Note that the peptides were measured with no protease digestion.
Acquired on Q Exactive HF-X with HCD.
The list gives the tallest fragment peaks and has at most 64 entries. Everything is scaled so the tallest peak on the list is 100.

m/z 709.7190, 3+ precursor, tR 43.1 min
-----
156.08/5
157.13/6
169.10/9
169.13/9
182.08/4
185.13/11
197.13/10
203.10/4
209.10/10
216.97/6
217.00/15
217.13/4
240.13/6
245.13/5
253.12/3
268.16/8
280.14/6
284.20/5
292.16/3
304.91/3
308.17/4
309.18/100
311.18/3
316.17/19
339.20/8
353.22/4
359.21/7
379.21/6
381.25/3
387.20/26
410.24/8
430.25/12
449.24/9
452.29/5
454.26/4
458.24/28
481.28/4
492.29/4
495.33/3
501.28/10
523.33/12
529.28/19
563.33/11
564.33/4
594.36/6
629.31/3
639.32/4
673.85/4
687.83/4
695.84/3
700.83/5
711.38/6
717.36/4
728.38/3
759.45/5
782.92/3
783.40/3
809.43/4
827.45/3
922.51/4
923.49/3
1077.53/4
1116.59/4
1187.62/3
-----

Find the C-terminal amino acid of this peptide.
Y, tyrosine.

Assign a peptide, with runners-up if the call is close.
LAVAHAPVYKSYVAAHPVAY (0.99)

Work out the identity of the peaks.
y1	182.08
y2	253.12
y4	449.24
y7	728.38
y8	827.45
y10	1077.53
y14++	782.92
b2	185.13
b3	284.20
b5	492.29
b6	563.33
b8	759.45
b9	922.51
y11-H2O	1187.62
y15-H2O++	809.43
a2	157.13

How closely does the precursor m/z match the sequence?
Calculation gives m/z 709.7177, hence an error of +1.8 ppm.

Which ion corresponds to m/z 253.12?
The peak at m/z 253.12 is assigned to y2, which represents the last 2 residues (AY), charge 1+.

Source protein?
Uncharacterized protein (HERILL_LOCUS5729, A0A7R8YRH1), residues 132 to 151.

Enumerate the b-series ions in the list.
b2, b3, b5, b6, b8 and b9.